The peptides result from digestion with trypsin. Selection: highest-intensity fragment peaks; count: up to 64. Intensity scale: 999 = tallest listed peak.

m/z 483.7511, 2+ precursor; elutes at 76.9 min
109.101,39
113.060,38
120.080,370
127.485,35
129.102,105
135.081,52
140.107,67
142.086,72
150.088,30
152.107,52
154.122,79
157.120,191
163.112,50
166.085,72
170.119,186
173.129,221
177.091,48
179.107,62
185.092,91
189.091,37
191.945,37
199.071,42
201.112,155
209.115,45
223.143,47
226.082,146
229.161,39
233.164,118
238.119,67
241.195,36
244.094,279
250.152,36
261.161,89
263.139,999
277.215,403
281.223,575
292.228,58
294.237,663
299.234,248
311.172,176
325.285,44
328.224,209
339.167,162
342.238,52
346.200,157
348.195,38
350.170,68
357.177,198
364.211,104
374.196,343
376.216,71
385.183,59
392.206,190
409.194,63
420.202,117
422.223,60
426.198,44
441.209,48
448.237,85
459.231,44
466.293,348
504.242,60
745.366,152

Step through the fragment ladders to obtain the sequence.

The precursor ion at m/z 483.7511 carries charge 2+, so its neutral mass is 965.488 Da.

From the C-terminus, the y series, with water plus one proton (19.018) as its origin:
y1 166.085: +147.067 = F
y2 263.139: +97.054 = P
y3 350.170: +87.031 = S
Subtracting the last y ion from MH+: 616.32 = an unresolved gap

In the b series, reading runs from the N-terminus and begins at a proton (1.007):
b2 244.094: +243.087 = possibly D + Q, or E + N, or G + W (order not shown)
b3 357.177: +113.083 = L/I
b4 504.242: +147.065 = F

From b 504.242, y 350.170 and the neutral mass: 113.09 = L/I

Reading, N- to C-terminus: (243.087 Da)LFLSPF (unresolved stretches are given as masses). L is written for L/I.

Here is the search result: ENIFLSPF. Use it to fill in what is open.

243.087 Da is EN, whose residues add up to 243.086.
The peptide's calculated mass is 965.486 Da.

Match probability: 99%
Fragment ions:
| m/z | ion |
|---|---|
| 166.085 | y1 |
| 263.139 | y2 |
| 350.170 | y3 |
| 244.094 | b2 |
| 357.177 | b3 |
| 504.242 | b4 |
| 226.082 | b2-H2O |
| 339.167 | b3-H2O |
| 120.080 | Imm-F |